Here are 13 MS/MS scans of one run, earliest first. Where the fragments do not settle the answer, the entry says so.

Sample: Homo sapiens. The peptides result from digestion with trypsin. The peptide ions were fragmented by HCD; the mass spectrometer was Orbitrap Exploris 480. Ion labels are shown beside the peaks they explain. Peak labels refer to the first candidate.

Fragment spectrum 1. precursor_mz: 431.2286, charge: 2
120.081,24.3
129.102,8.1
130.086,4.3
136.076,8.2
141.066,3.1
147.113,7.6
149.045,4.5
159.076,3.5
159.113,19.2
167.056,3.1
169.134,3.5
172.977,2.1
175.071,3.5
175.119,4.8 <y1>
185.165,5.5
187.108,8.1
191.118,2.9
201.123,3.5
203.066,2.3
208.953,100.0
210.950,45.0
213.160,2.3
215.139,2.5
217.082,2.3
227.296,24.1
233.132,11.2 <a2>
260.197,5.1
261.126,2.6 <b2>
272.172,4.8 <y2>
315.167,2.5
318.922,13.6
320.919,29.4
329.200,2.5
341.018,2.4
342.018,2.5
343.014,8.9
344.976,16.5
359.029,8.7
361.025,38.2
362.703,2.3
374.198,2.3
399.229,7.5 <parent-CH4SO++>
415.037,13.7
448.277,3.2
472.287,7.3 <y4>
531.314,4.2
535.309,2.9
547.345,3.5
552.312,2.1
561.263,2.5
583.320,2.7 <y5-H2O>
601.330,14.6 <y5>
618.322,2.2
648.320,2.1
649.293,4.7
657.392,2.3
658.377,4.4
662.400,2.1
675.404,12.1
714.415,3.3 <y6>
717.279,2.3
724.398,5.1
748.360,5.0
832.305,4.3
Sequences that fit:
* M[+15.9949]LETVPR - 80%

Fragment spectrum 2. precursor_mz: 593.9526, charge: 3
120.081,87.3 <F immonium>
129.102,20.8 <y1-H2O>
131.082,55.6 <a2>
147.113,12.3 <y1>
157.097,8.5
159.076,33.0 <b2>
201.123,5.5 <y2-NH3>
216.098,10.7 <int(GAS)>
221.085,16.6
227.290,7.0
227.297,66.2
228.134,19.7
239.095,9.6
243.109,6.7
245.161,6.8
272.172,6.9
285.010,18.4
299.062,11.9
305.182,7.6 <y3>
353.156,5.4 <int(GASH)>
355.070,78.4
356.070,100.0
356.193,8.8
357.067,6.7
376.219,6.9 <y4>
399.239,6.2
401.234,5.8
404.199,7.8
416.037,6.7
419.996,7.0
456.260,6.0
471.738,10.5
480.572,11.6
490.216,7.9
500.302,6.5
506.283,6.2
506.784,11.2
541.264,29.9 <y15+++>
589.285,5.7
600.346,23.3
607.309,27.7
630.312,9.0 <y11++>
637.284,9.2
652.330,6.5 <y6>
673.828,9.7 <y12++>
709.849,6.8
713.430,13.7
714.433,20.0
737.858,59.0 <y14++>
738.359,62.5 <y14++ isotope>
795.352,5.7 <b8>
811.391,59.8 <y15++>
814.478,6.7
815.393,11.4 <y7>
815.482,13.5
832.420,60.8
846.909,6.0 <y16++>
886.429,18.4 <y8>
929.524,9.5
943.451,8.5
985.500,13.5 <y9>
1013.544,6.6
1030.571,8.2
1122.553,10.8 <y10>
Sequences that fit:
* SAFGASHHVAYFEASAK - 99%

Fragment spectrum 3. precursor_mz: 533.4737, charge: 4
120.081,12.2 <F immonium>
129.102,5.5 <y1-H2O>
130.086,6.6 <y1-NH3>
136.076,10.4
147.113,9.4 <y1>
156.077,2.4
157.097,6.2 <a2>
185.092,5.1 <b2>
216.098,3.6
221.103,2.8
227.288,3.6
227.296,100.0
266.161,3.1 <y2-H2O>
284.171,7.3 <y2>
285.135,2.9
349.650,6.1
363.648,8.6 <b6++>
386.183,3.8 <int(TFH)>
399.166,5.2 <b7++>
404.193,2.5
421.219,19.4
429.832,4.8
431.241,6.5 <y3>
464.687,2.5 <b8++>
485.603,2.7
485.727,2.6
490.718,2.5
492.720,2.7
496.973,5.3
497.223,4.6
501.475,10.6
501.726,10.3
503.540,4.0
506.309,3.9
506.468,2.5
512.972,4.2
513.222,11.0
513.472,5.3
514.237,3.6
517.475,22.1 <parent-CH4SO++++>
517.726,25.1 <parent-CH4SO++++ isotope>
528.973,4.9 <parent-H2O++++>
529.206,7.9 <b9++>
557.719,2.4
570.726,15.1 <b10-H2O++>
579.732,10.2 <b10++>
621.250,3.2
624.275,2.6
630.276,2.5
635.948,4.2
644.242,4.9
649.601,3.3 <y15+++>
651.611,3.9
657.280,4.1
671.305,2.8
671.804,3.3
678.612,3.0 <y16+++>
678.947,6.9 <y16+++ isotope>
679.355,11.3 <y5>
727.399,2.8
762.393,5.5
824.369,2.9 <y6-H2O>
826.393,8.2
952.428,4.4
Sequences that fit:
* PSQM[+15.9949]EHAMETMM[+31.9898]FTFHK - 55%
* PSQM[+15.9949]EHAMETM[+31.9898]MFTFHK - 35%

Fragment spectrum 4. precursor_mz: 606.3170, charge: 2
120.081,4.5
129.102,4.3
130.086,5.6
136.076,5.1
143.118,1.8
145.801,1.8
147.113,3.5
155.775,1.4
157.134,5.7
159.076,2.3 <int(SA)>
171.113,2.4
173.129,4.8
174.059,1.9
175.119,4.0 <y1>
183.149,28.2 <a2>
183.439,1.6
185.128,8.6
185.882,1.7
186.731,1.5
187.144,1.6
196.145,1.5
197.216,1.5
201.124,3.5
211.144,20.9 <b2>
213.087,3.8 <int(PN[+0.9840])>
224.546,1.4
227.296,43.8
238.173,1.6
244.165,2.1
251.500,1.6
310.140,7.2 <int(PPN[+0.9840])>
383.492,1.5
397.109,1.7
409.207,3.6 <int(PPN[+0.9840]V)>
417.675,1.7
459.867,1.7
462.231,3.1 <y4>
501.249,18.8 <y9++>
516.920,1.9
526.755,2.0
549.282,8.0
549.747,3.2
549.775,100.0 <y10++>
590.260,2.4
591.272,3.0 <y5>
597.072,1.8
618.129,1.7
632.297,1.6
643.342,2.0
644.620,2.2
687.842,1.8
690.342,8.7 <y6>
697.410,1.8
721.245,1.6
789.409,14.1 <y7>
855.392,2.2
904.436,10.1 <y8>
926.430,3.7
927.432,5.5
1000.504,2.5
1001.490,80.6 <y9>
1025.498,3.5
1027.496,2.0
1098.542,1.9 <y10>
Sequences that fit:
* LPPN[+0.9840]VVEESAR - 99%

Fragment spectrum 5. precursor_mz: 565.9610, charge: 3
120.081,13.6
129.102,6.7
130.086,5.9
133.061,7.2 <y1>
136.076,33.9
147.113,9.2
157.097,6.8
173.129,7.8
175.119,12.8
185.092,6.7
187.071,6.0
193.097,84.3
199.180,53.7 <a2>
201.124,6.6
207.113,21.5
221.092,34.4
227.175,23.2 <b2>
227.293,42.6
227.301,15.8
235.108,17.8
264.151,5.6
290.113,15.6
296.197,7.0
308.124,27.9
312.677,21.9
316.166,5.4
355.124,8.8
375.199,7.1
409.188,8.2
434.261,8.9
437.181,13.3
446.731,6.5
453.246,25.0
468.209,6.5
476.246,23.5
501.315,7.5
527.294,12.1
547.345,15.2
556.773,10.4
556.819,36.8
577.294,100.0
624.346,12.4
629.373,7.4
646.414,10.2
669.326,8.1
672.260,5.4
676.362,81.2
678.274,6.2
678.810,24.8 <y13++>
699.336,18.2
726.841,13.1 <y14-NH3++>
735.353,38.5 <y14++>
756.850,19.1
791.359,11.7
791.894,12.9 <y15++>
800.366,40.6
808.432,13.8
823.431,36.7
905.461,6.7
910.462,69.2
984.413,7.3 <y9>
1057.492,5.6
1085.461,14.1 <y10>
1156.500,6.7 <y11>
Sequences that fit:
* ILISLATGHREEGGEN - 90%

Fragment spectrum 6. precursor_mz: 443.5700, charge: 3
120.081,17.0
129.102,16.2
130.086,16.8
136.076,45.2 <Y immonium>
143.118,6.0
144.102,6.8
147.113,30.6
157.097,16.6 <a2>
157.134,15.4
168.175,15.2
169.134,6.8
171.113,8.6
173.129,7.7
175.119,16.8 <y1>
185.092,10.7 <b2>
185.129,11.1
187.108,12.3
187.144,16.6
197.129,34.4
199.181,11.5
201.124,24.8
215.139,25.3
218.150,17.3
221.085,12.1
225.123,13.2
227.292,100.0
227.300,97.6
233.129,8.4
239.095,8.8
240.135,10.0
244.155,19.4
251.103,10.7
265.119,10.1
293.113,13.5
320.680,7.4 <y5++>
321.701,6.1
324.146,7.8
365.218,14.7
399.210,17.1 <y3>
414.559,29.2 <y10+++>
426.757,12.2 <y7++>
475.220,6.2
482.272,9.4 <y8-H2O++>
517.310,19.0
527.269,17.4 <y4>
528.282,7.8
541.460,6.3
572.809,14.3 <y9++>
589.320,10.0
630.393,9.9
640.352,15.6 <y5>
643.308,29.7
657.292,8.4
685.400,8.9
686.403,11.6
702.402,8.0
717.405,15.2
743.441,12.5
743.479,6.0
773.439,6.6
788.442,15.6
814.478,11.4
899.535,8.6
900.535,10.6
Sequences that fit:
* SPYQ[+0.9840]LVLQHSR - 85%

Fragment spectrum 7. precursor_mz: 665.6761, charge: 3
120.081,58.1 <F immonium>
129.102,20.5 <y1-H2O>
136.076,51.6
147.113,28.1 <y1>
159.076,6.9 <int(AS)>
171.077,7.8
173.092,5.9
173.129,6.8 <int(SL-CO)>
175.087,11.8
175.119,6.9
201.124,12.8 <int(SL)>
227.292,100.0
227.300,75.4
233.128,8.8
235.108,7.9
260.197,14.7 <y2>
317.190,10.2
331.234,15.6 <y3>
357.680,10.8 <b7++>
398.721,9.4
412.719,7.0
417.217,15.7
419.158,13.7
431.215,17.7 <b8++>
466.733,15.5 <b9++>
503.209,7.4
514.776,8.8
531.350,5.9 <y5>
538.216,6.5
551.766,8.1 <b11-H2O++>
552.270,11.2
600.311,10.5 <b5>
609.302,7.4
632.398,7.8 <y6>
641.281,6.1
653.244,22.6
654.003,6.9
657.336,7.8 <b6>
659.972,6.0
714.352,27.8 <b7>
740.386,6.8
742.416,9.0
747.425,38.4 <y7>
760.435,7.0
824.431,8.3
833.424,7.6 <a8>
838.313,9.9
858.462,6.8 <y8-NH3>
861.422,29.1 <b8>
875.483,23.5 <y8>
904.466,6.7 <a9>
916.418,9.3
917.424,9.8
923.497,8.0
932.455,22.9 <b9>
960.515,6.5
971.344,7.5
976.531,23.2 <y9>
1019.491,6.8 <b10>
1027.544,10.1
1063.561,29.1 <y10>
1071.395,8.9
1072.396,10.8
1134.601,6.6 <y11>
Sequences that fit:
* Q[+0.9840]RNSLGGFASTQDTTVALK - 50%
* QRN[+0.9840]SLGGFASTQDTTVALK - 50%

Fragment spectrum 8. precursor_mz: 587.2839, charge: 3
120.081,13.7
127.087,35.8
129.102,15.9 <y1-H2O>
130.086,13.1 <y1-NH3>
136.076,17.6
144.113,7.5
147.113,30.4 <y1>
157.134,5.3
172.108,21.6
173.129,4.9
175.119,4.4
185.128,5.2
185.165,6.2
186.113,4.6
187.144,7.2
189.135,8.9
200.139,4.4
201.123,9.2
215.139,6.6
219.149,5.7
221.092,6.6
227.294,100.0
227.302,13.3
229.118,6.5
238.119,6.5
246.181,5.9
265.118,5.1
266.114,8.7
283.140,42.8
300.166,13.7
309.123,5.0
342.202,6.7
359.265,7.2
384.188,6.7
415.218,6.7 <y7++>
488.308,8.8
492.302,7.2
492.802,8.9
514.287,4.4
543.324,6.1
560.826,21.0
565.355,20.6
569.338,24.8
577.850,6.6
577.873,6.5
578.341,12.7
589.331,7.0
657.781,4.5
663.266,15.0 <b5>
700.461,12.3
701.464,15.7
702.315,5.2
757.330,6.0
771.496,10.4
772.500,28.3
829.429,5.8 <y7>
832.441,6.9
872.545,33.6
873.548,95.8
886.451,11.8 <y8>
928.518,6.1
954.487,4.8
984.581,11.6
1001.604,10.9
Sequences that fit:
* KM[+15.9949]EEEPLGPDLEDLK isolated at M+1 - 55%

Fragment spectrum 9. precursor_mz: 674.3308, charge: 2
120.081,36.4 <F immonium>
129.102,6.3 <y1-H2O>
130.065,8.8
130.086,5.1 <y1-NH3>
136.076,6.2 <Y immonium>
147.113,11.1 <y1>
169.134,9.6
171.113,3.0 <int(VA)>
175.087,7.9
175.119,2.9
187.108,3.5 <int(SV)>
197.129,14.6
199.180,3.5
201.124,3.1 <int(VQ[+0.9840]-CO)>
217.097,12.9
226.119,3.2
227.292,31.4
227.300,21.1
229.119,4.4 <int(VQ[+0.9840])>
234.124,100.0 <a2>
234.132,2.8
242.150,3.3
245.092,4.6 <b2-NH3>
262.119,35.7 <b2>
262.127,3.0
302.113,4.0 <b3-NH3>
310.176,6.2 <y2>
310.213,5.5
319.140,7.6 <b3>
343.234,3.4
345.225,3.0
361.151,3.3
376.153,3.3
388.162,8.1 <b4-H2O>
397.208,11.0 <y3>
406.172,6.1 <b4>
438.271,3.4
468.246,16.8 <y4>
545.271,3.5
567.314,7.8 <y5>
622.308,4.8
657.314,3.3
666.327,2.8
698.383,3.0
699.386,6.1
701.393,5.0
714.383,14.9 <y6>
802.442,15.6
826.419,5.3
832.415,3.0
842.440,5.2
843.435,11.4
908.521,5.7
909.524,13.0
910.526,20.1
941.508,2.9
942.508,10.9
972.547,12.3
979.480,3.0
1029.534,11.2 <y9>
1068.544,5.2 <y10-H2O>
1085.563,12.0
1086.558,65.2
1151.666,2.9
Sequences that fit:
* NFGSVQ[+0.9840]FVASYK - 95%

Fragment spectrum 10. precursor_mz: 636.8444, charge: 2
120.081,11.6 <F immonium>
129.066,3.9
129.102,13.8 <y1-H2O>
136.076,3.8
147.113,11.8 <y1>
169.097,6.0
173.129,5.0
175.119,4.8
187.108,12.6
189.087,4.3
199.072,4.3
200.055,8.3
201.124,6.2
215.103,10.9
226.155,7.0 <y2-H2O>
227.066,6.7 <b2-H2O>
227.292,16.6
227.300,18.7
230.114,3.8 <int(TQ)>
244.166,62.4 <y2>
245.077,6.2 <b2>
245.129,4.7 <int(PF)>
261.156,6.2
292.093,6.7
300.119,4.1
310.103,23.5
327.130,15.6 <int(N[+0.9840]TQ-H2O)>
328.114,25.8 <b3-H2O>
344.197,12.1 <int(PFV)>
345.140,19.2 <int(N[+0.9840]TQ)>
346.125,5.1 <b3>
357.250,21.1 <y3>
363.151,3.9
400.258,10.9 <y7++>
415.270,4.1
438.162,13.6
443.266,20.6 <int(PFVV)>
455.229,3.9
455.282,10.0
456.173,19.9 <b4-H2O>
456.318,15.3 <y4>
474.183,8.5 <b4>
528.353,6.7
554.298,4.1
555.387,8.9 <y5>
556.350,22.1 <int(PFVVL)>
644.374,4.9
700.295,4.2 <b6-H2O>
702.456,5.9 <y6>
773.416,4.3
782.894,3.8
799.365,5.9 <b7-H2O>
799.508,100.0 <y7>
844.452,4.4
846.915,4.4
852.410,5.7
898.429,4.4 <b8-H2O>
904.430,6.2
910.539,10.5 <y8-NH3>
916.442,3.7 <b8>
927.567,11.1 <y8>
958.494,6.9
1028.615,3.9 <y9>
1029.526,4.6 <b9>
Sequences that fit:
* EN[+0.9840]TQPFVVLPK - 98%

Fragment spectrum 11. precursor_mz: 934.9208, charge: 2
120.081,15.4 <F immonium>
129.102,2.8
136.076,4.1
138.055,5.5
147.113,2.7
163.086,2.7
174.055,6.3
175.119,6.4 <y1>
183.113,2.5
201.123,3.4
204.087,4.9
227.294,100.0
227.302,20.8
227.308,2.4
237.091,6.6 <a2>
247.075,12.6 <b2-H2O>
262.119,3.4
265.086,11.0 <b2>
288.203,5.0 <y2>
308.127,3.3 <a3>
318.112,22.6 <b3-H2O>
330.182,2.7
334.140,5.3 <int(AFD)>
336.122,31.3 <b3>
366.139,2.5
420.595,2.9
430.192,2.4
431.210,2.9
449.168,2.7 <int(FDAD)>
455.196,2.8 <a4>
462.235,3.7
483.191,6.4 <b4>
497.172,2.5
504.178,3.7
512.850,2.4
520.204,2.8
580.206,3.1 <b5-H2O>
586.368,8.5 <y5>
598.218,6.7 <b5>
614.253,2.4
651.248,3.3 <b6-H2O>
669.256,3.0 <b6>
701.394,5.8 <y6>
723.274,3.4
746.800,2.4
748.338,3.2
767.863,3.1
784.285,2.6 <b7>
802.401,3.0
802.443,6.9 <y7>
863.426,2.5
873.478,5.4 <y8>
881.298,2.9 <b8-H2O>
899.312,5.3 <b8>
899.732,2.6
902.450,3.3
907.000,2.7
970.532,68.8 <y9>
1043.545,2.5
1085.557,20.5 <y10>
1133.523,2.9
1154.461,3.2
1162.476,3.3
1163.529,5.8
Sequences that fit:
* M[+31.9898]TAFDADDPATDNALLR - 90%

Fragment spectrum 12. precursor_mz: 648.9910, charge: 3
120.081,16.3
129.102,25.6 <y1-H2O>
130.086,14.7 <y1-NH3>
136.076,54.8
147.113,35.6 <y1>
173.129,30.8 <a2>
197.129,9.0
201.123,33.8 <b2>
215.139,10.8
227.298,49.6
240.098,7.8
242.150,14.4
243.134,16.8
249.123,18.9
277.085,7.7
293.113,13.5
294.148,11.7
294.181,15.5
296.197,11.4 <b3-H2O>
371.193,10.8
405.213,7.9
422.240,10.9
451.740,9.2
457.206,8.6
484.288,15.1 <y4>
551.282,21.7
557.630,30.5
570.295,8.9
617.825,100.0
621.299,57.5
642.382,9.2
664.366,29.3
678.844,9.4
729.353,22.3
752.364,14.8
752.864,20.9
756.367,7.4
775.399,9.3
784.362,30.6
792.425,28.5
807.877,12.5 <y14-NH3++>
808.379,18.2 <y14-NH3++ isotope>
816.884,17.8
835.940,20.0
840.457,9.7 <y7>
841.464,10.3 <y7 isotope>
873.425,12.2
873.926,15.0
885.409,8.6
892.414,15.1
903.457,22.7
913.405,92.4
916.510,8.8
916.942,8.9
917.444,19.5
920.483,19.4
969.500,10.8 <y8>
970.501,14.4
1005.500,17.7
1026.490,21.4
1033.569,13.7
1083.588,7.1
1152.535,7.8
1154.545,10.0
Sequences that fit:
* ISIEM[+15.9949]N[+0.9840]GTLEDQLSHLK - 70%

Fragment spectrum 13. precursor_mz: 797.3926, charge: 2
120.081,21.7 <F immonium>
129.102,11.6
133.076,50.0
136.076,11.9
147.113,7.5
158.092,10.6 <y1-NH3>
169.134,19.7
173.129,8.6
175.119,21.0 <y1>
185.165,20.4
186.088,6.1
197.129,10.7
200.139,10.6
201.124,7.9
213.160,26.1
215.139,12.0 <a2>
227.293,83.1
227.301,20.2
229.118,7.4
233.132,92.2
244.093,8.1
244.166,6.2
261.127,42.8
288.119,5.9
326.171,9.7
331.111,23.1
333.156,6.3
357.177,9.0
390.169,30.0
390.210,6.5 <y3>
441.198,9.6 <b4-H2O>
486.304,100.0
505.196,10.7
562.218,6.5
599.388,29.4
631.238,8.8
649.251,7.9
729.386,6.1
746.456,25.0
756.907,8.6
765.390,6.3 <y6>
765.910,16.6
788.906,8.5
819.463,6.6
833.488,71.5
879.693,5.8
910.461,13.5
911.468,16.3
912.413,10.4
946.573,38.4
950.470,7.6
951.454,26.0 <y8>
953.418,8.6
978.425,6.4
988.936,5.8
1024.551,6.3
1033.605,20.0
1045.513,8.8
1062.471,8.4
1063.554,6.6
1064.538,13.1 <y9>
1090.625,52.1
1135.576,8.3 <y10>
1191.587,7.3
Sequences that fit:
* ELSEALGQ[+0.9840]IFDSQR - 75%